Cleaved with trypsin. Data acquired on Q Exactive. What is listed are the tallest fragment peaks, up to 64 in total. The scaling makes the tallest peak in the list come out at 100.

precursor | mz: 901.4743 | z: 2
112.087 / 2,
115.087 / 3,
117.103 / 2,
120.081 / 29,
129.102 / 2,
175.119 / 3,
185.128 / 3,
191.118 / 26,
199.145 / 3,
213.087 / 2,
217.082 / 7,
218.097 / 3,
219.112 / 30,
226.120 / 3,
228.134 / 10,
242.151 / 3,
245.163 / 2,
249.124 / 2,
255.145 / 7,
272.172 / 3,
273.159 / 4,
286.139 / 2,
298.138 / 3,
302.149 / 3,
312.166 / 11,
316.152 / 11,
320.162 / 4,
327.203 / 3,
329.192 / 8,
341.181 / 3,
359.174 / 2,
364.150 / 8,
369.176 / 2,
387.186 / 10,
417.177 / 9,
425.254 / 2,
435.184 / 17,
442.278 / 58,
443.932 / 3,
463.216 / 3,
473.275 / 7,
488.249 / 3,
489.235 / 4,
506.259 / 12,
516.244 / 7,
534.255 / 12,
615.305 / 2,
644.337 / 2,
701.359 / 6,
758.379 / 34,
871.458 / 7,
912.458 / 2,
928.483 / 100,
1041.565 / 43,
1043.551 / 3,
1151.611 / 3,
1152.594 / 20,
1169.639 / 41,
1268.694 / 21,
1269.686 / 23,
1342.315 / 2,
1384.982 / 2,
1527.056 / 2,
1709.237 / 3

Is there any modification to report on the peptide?
No reportable modification.

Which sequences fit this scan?
AFTDVVQIGIGGSDLGPR (confidence 0.99)

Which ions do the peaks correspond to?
{"112.087": "imm. R-NH3", "120.081": "imm. F", "175.119": "y1+", "191.118": "a2+", "199.145": "internal VV", "217.082": "internal TD", "219.112": "b2+", "228.134": "internal VQ", "242.151": "internal QI", "249.124": "internal FT", "255.145": "y2-NH3+", "272.172": "y2+", "286.139": "internal DLG", "298.138": "internal TDV-H2O", "302.149": "b3-H2O+", "312.166": "y3-NH3+", "316.152": "internal TDV", "320.162": "b3+", "327.203": "internal VVQ", "329.192": "y3+", "364.150": "internal FTD", "417.177": "b4-H2O+", "425.254": "y4-NH3+", "435.184": "b4+", "442.278": "y4+", "463.216": "internal FTDV", "506.259": "a5+", "516.244": "b5-H2O+", "534.255": "b5+", "615.305": "b6-H2O+", "644.337": "y6+", "701.359": "y7+", "758.379": "y8+", "871.458": "y9+", "928.483": "y10+", "1041.565": "y11+", "1151.611": "y12-H2O+", "1152.594": "y12-NH3+", "1169.639": "y12+", "1268.694": "y13+", "1269.686": "y13+ iso1"}

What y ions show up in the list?
y1, y2, y3, y4, y6, y7, y8, y9, y10, y11, y12 and y13.